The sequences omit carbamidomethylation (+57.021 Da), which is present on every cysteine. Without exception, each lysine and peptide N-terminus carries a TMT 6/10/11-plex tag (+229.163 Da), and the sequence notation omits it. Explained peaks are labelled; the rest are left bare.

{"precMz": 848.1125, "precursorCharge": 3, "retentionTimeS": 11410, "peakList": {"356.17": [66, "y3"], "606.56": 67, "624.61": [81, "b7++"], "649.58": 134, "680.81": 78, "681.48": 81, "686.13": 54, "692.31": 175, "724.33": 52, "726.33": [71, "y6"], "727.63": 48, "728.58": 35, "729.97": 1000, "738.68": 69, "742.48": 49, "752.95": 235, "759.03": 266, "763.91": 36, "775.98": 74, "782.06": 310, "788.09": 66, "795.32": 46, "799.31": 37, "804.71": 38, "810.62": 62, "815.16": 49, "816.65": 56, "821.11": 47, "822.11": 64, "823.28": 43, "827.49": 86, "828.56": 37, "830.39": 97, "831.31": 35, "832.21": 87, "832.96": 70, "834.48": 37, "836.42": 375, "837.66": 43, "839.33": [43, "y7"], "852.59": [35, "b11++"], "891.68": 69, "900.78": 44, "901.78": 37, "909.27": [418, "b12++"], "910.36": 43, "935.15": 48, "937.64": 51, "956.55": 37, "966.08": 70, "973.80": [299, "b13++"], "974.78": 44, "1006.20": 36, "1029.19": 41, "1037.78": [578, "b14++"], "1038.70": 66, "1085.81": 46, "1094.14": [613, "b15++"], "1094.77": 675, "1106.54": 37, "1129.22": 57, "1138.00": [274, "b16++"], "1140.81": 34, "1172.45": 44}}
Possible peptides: {"SKELTTEIDNNIEQISSY": 0.99}
Elemental formula: C104[13C]8H182N24[15N]2O40 | Error: -2.3 ppm | Explained intensity: 31% | Cleavages seen: 7 of 17 | From protein: Keratin, type I cytoskeletal 10 (KRT10, P13645) | Location: 344-361 | Species: Homo sapiens | Specificity: one end was not made by the enzyme | Order taken from the database: S1-E7, I8-N11, S17-Y18

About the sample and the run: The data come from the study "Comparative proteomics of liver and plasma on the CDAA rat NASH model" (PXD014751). The sample comes from Rattus norvegicus. The sample: strain: Han Wistar (RjHan:WI); time: 12 weeks on diet; diet: CDAA and CSAA animals mixed in one TMT plex. Digest: trypsin. MS instrument: Orbitrap Fusion Lumos | fragmentation: CID. Fragments were measured at unit resolution, so match them within 0.5 m/z.